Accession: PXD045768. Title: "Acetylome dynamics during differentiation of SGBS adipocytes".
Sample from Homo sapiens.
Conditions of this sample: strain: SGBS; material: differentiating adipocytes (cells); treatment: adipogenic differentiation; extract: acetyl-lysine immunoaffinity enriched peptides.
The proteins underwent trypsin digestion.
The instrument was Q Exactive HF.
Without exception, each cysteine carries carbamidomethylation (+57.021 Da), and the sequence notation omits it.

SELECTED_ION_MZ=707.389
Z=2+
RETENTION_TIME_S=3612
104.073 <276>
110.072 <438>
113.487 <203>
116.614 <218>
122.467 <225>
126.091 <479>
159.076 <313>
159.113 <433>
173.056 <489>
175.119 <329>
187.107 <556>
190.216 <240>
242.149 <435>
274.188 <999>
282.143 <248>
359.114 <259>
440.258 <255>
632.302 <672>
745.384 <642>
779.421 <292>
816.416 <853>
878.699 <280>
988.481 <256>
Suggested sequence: SVIQK(+42.01)ALGGEDVR (confident, 99%)
Modified residues: acetylation on K5; Chemical formula: C60H104N18O21; Calculated monoisotopic mass: 1412.7623 Da; Explained intensity: 57%; Cleavages seen: 6 of 12; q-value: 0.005; From protein: Alpha-2-HS-glycoprotein (AHSG, P12763); Protein positions: 233-245; Measured neutral mass: 1412.763 Da; Specificity: one end was not made by the enzyme
Marked peaks: 175.12: y1, 274.19: y2, 632.30: y6, 745.38: y7, 816.42: y8, 187.11: b2, 159.11: a2, 242.15: IQ internal, 126.09: Imm-K(ac)-NH3